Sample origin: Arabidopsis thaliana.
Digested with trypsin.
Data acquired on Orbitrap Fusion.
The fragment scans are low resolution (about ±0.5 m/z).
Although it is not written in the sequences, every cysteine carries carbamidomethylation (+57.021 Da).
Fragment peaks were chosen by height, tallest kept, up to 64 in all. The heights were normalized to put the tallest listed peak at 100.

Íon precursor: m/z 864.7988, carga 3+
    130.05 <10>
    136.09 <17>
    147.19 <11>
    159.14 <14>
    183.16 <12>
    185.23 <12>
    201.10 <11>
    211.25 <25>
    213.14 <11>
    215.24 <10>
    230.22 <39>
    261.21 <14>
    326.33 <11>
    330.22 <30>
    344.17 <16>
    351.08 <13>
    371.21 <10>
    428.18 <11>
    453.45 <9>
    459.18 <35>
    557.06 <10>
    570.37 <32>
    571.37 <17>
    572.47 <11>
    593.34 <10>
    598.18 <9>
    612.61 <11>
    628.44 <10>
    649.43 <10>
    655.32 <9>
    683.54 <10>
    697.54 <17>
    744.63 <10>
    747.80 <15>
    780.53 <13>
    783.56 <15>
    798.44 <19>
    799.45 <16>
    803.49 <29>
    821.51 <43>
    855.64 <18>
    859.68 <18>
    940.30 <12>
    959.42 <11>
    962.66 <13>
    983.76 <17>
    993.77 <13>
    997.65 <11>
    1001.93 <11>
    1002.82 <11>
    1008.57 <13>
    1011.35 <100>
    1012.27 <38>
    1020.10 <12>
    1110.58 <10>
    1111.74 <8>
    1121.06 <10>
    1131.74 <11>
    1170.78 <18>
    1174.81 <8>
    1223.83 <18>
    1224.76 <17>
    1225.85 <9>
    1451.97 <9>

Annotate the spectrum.
b1 = 130.05, y1 = 147.19, a2 = 201.10, b4^2 = 230.22, y2 = 261.21, b3 = 344.17, b4 = 459.18, y5 = 570.37, y12^2 = 612.61, y6 = 683.54, b9 = 940.30, y20^2 = 962.66, y21^2 or b10 = 1011.35, y12 or b25^2 = 1223.83

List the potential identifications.
1. [Acetyl]-SVDDLPPSSASAVTPLGSSVIPIVNK 0.99

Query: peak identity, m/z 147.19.
The peak at m/z 147.19 belongs to y1, i.e. the last residue (K), charge 1+.

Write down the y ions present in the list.
y1, y2, y5, y6, y12 and y20.

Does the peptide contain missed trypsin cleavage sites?
None were missed.

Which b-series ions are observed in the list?
b1, b3, b4 and b9.